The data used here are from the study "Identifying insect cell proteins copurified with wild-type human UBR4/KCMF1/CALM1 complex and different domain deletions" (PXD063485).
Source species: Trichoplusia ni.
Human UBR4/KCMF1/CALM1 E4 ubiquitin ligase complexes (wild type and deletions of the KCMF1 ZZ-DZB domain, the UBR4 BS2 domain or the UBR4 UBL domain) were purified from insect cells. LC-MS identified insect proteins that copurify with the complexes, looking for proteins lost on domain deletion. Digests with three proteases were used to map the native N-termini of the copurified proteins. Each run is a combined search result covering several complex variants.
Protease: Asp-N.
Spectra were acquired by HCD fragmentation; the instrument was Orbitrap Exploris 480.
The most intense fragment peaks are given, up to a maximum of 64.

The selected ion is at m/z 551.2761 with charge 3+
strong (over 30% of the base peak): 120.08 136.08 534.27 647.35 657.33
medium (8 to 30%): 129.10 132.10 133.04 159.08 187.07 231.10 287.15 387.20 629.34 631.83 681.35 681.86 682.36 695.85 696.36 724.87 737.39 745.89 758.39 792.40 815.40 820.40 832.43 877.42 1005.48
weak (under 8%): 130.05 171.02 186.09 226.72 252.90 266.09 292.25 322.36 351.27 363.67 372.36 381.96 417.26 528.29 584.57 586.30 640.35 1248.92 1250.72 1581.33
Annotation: 231.10 (y2), 387.20 (y3), 534.27 (y4), 647.35 (y5), 832.43 (y7), 187.07 (b2), 586.30 (b6), 657.33 (b7), 820.40 (b8), 877.42 (b9), 1005.48 (b10), 629.34 (y5-H2O), 758.39 (y6-NH3), 815.40 (y7-NH3), 724.87 (y13-NH3++), 159.08 (a2), 792.40 (a8), 186.09 (GQ internal), 417.26 (LFR internal), 120.08 (imm(F)), 136.08 (imm(Y))
Suggested sequence: DAVRSGAYGQLFRPD, confident, 99%
Mass error: -3.0 ppm
Explained intensity: 68%
Bonds covered: 9 of 14
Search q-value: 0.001
Neutral mass: 1650.806 Da
Specificity: one end was not made by the enzyme
Residues whose order the peaks leave open: D1-A2, V3-G6, P14-D15